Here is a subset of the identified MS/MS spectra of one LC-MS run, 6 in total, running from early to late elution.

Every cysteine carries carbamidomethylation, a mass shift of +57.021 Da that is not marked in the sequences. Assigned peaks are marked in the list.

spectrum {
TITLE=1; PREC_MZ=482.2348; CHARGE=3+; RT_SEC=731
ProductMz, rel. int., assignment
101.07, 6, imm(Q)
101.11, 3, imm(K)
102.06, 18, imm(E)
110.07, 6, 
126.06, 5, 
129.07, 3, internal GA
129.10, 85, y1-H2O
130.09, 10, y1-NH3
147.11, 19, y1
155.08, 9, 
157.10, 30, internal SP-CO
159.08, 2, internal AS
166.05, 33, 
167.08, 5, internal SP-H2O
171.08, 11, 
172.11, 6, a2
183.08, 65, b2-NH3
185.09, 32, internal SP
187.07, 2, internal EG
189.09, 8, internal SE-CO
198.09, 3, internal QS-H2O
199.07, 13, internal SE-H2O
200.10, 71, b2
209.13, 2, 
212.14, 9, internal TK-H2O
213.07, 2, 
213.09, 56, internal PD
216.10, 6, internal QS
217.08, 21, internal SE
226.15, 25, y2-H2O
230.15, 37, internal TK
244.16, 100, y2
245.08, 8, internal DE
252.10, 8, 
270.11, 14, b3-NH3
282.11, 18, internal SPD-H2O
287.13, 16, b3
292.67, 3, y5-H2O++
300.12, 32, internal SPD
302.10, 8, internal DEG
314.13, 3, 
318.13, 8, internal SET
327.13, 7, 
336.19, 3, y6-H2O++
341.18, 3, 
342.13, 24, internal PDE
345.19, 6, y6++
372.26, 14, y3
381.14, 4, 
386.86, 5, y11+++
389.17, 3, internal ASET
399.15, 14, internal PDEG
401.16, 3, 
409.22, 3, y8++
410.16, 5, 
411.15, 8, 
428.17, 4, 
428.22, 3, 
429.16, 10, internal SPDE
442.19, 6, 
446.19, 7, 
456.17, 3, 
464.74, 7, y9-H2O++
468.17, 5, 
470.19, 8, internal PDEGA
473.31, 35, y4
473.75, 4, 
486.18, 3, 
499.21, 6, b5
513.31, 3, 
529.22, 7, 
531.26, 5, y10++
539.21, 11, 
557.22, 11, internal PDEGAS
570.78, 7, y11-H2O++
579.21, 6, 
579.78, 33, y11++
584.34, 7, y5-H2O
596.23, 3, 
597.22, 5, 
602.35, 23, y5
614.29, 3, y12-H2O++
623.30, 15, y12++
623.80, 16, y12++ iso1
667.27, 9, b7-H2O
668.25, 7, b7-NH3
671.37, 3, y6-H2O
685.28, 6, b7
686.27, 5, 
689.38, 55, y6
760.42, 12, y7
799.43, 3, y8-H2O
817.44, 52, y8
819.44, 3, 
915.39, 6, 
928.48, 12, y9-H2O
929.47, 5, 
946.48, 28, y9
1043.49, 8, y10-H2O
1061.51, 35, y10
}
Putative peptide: AQSPDEGASETKPK [very strong, 99%]

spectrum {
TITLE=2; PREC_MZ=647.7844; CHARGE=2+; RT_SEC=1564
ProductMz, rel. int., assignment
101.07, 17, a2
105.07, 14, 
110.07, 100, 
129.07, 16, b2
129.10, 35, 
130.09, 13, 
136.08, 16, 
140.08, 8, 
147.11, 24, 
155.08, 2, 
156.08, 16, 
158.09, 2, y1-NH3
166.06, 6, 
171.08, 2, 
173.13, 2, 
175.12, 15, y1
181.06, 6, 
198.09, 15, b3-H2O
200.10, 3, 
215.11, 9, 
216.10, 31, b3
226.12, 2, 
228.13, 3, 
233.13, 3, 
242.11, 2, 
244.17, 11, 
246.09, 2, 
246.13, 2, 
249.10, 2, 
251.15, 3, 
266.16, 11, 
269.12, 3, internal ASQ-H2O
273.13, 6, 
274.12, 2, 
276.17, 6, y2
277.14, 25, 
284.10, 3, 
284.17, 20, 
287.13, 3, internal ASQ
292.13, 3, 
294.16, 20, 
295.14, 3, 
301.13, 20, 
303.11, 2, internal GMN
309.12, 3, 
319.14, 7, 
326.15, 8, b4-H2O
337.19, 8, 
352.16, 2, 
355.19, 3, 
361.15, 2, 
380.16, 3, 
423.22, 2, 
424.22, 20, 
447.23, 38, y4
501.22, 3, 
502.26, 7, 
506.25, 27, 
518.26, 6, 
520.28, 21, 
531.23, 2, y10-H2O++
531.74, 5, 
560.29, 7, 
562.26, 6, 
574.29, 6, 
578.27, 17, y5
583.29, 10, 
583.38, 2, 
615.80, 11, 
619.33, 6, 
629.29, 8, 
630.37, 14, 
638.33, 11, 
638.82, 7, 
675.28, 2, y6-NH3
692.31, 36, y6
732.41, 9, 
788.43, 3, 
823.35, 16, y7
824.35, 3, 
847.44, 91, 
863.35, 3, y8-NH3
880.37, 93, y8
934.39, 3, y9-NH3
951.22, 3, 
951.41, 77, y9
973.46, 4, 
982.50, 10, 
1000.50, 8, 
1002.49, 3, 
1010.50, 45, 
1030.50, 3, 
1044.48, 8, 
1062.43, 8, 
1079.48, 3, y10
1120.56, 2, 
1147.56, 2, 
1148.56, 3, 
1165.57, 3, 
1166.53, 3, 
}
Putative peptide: GASQAGMNMGNTR [very strong, 99%]

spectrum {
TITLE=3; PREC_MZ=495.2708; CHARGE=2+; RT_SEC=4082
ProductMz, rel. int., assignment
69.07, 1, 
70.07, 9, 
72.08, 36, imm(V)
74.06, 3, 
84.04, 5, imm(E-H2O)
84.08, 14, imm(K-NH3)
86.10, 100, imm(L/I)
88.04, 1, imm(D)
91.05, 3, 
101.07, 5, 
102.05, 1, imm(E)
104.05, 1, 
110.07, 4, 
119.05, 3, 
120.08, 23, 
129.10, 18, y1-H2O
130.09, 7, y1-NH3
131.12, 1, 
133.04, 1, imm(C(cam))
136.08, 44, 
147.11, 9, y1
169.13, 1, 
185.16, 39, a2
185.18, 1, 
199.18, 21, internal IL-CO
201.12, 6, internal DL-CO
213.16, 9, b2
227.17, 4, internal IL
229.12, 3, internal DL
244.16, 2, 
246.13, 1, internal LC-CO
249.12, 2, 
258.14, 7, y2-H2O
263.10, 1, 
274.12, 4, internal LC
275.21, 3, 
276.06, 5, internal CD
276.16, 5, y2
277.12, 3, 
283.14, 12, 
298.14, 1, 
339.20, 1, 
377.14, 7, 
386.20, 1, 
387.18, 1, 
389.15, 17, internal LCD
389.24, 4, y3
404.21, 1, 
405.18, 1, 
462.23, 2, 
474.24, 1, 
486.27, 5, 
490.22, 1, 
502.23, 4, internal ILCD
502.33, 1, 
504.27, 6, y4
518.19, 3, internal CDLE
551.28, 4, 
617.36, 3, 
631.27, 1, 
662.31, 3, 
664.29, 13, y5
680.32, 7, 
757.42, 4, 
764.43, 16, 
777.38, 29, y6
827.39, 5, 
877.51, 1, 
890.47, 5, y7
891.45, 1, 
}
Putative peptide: VILCDLEK [very strong, 98%]
Looks chimeric with: YFEFQEK, 2+, precursor 495.73. Ions: y3 404.21, y4 551.28, y5 680.32, y6 827.39

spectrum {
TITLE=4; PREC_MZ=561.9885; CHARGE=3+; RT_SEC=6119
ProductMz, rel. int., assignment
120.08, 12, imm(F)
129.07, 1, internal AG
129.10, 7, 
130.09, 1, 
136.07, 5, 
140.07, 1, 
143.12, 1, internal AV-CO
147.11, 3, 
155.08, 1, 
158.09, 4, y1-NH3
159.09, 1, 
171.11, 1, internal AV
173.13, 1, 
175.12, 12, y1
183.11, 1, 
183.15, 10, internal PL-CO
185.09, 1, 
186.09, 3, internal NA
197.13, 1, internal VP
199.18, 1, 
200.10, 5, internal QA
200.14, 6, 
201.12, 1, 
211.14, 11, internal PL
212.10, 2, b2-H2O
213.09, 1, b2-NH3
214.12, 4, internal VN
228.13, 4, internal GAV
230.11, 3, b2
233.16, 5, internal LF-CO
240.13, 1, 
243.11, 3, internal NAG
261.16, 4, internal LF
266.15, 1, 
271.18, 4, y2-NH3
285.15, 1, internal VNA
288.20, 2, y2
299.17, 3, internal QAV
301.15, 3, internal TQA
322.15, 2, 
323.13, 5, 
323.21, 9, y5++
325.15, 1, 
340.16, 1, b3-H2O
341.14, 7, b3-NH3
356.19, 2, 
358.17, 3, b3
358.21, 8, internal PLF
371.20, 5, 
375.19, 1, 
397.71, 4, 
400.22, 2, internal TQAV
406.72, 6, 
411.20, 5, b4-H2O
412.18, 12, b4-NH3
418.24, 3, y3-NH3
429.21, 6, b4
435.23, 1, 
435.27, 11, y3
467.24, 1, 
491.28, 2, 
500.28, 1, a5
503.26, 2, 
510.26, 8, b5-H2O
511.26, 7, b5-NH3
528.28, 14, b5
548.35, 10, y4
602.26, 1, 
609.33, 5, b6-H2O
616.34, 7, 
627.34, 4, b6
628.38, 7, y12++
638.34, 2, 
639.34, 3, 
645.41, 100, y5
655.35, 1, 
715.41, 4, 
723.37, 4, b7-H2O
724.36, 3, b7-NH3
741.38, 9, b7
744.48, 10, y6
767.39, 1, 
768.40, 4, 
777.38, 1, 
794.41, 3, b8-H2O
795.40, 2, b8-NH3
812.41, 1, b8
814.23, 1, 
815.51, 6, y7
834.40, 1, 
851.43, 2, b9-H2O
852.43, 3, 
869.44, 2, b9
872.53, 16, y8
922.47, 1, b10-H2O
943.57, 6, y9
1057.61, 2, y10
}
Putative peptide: QTQAVVNAGAVPLFLR [very strong, 99%]

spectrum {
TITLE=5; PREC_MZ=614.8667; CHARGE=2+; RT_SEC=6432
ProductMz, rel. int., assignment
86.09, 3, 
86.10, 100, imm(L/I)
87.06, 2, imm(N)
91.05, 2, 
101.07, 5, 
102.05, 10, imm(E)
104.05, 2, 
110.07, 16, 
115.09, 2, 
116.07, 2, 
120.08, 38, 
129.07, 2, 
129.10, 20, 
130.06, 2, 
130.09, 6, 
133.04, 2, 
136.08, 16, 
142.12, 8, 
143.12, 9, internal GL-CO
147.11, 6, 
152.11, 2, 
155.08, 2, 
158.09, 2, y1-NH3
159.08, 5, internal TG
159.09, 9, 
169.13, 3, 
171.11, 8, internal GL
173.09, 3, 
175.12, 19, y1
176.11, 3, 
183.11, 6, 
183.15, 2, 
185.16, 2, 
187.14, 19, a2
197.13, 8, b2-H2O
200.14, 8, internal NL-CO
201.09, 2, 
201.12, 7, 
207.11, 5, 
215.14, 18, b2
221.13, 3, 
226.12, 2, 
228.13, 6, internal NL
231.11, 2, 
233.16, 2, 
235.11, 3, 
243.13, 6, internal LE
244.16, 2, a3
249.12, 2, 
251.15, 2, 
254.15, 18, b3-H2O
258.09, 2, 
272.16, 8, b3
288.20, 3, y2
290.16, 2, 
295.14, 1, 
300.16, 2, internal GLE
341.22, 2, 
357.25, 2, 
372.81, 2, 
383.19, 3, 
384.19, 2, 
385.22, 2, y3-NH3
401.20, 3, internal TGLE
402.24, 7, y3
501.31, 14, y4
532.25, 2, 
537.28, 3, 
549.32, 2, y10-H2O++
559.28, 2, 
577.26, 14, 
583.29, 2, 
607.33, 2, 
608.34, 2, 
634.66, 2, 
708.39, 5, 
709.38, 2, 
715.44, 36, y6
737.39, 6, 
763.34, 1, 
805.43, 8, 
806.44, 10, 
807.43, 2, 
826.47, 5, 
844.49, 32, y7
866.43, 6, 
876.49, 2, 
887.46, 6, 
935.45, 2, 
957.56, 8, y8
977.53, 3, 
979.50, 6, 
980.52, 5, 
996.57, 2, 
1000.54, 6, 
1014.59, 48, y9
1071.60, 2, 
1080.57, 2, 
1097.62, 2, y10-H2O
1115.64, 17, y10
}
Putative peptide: ITGLETLVNLR [very strong, 99%]

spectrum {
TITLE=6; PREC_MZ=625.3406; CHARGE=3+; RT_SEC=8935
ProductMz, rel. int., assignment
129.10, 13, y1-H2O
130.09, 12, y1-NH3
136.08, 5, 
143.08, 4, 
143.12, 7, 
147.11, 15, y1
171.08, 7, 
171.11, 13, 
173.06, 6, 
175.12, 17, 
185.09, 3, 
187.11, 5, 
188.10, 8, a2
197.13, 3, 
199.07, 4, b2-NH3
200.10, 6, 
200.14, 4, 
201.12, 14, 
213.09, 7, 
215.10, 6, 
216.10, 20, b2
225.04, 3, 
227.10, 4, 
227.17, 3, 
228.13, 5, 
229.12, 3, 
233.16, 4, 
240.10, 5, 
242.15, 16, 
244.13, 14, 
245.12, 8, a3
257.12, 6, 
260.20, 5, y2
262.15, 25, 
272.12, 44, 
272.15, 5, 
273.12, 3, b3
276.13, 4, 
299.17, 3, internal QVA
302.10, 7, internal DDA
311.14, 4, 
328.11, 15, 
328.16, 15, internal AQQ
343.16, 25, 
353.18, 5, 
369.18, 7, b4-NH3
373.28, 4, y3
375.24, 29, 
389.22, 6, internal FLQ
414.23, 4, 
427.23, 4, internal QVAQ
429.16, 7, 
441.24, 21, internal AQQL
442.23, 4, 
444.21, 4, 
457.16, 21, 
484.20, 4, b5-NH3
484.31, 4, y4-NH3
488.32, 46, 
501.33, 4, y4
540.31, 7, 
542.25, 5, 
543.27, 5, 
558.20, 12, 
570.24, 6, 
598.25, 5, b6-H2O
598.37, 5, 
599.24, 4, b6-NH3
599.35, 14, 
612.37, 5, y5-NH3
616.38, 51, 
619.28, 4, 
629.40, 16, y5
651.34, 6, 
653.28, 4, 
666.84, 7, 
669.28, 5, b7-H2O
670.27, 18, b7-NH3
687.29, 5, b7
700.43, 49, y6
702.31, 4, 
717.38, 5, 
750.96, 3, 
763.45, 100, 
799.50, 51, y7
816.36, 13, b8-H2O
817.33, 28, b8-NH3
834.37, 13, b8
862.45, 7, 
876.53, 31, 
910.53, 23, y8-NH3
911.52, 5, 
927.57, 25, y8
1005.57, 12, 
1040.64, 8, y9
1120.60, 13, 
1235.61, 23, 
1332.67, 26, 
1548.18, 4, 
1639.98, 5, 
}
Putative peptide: NTGIDDAFLQVAQQLIK [very strong, 99%]

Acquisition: Organism of origin: Mytilus edulis. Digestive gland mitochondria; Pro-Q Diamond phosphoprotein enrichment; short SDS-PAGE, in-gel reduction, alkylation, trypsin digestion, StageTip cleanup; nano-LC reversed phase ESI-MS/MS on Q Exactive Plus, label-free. Sample details: material: digestive gland mitochondria; extract: phosphoprotein enrichment; treatment: hypoxia-reoxygenation (10 min anoxia, 15 min reoxygenation). The peptides come from proteins digested with trypsin.